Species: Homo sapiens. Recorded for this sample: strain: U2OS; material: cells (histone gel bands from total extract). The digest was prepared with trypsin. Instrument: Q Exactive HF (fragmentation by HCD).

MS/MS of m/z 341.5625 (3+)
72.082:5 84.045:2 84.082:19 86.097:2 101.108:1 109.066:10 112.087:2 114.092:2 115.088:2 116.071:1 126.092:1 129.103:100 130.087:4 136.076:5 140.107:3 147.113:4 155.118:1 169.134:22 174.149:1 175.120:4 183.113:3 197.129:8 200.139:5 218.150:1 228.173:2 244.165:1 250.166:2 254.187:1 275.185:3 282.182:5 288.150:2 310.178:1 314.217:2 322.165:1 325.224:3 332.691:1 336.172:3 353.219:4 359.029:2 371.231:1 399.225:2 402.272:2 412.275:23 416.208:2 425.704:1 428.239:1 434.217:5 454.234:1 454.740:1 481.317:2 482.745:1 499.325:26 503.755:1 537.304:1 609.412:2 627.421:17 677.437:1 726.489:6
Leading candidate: AKPVKPK[Propionyl]AK
Reliability: 0.90
Modifications: propionylation on K7
Molecular formula: C48H87N13O11
Calculated mass: 1021.6648 Da
Mass error: +0.8 ppm
Matched intensity: 69%
Backbone bonds with an ion: 7 of 8
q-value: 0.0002
From protein: Histone H1.0 (H1-0, P07305)
Residues: 176-184
Taxon: Homo sapiens
Fragment ions:
72.082: V immonium
84.082: K-NH3 immonium
101.108: K immonium
129.103: y(1)-H2O
130.087: y(1)-NH3
147.113: y(1)
183.113: b(2)-NH3
200.139: b(2)
218.150: y(2)
250.166: y(4)++
275.185: y(7)+++
314.217: y(5)++
325.224: internal-KPV
353.219: internal-PK[Propionyl]A
402.272: y(3)
412.275: y(7)++
481.317: y(4)-H2O
499.325: y(4)
627.421: y(5)
677.437: internal-PVKPK[Propionyl]A
726.489: y(6)